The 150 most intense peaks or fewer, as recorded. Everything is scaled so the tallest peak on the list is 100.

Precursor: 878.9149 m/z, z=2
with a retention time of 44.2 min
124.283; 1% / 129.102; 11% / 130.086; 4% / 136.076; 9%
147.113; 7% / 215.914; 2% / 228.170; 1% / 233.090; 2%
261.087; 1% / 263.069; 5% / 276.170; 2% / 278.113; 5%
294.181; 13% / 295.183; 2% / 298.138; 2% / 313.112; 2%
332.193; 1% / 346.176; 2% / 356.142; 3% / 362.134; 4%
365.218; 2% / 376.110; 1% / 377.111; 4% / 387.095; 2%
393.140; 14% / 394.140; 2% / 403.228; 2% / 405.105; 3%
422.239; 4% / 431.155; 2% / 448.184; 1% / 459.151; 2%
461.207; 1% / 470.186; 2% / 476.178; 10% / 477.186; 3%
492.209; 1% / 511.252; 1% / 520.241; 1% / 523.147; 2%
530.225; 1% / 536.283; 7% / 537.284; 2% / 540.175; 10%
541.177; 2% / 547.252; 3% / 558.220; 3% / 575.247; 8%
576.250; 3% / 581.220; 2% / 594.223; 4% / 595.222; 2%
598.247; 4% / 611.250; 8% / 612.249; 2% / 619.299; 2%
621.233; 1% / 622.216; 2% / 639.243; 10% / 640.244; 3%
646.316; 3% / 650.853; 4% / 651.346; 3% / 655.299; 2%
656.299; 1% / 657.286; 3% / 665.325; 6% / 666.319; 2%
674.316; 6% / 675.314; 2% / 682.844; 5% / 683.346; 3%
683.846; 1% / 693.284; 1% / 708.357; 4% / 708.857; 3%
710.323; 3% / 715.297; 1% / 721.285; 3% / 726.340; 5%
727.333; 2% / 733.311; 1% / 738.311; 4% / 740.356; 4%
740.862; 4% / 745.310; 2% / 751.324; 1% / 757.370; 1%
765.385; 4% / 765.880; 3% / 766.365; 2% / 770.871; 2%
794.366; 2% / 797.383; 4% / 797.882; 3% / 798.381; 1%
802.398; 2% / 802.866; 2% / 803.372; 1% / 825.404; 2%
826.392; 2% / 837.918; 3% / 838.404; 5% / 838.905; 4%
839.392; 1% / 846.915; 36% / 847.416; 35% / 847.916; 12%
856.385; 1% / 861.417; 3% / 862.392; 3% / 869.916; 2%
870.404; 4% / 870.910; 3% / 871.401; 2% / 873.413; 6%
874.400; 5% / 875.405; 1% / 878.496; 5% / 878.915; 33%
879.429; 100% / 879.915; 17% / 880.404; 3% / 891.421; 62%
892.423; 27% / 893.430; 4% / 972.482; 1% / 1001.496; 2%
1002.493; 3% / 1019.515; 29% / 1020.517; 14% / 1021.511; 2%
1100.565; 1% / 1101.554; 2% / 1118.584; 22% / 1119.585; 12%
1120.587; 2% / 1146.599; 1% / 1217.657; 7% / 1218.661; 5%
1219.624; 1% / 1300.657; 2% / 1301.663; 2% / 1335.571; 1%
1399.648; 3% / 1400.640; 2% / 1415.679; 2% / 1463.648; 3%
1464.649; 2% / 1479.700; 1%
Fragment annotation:
ion	m/z
y1	147.113
y2	294.181
y3	365.218
y4	422.239
y5	536.283
y6	665.325
y7	794.366
y8	891.421
y9	1019.515
y10	1118.584
y11	1217.657
y12++	682.844
y13	1479.700
y13++	740.356
y14++	797.383
b2	278.113
b3	393.140
b4	540.175
b5	639.243
b6	738.311
b13	1463.648
y1-H2O	129.102
y1-NH3	130.086
y2-H2O	276.170
y8-H2O	873.413
y8-NH3	874.400
y9-H2O	1001.496
y9-NH3	1002.493
y10-H2O	1100.565
y10-NH3	1101.554
y13-CH4SO++	708.357
y14-CH4SO++	765.385
b2-NH3	261.087
b3-NH3	376.110
b4-CH4SO	476.178
b4-NH3	523.147
b5-CH4SO	575.247
b5-H2O	621.233
b5-NH3	622.216
b6-CH4SO	674.316
b6-NH3	721.285
b13-CH4SO	1399.648
a5	611.250
parent-CH4SO++	846.915
parent-H2O++	869.916
parent-NH3++	870.404
parent++	878.915
internal VK	228.170
internal DM(+15.99)	263.069
internal M(+15.99)VV	346.176
internal NDM(+15.99)	377.111
internal DM(+15.99)VV	461.207
internal PEEN	470.186
internal PEENGA	598.247
immonium Y	136.076
y2 isotope	295.183
b3 isotope	394.140
b4-CH4SO isotope	477.186
y5 isotope	537.284
b4 isotope	541.177
b5-CH4SO isotope	576.250
a5 isotope	612.249
b5 isotope	640.244
b6-CH4SO isotope	675.314
y12++ isotope	683.346
y12++ 2nd isotope	683.846
y13-CH4SO++ isotope	708.857
y13++ isotope	740.862
y14++ isotope	797.882
y14++ 2nd isotope	798.381
parent-CH4SO++ isotope	847.416
parent-CH4SO++ 2nd isotope	847.916
parent-NH3++ isotope	870.910
y8-NH3 isotope	875.405
y8 isotope	892.423
y8 2nd isotope	893.430
y9 isotope	1020.517
y10 isotope	1119.585
y10 2nd isotope	1120.587
y11 isotope	1218.661
b13-CH4SO isotope	1400.640
b13 isotope	1464.649
Peptide: YNDM(+15.99)VVKPEENGAFK (0.99)
Modified residues: oxidation on M4
Calculated mass: 1755.8138 Da
Explained intensity: 69%
Bonds covered: 14 of 14
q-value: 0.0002
From protein: Dipeptidase (PBR_2039, D8DWK5)
Protein's organism: Segatella baroniae
Measured neutral mass: 1755.815 Da

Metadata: The material is from Segatella baroniae B14. Recorded for this sample: strain: B14; material: cells; medium: M2-B. Protease used: trypsin. The peptide ions were fragmented by HCD; the mass spectrometer was Q Exactive HF.